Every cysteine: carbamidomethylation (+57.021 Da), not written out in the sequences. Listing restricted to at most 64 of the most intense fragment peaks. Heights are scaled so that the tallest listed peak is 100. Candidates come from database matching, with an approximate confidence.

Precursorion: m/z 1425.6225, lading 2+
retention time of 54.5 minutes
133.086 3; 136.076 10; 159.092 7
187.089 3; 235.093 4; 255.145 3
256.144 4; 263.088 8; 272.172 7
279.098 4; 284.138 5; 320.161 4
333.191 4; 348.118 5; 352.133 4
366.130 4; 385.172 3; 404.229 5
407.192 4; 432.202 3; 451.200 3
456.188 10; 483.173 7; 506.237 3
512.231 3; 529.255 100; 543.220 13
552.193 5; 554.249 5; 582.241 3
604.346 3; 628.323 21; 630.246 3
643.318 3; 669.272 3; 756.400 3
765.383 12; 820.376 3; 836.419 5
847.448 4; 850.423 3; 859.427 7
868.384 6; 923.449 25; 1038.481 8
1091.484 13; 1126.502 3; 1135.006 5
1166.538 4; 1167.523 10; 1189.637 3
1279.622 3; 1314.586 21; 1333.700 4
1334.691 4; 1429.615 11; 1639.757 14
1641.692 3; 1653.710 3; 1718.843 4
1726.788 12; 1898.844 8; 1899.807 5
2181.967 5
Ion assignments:
136.076 → Y immonium
159.092 → W immonium
235.093 → a(2)
255.145 → y(2)-NH3
256.144 → int. PW-CO
263.088 → b(2)
272.172 → y(2)
284.138 → int. PW
320.161 → int. YGV
352.133 → int. MYG
407.192 → int. YGVS
432.202 → y(3)
451.200 → int. MYGV
456.188 → int. PWGD
483.173 → b(4)
512.231 → y(4)-NH3
529.255 → y(4)
543.220 → int. PWGDS
554.249 → a(5)
582.241 → b(5)
628.323 → y(5)
669.272 → b(6)
765.383 → y(6)
820.376 → y(14)(2+)
836.419 → y(7)
923.449 → y(8)
1038.481 → y(9)
1091.484 → y(19)(2+)
1135.006 → y(20)(2+)
1167.523 → y(10)
1314.586 → y(11)
1429.615 → y(12)
1639.757 → y(14)
1726.788 → y(15)
1898.844 → y(17)
2181.967 → y(19)
ID: MMYGVSPWGDSPIDFEDSAHVPCPR (0.99)
Modified residues: only the fixed ones | Theoretical neutral mass: 2849.2248 Da | Bond coverage: 18 of 24 | Protein: Acetyl-CoA carboxylase 1 (ACACA, Q13085) | Taxon: Homo sapiens | Observed mass: 2849.230 Da

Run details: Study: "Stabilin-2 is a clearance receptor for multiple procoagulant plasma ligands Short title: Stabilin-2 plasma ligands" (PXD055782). The sample analysed here came from Homo sapiens. Sample conditions: material: cultured cells incubated with human plasma; treatment: human plasma and biotin (TurboID proximity labeling); extract: streptavidin pull-down of biotinylated proteins. Digestion protease: trypsin. Instrument: Q Exactive (fragmentation by HCD).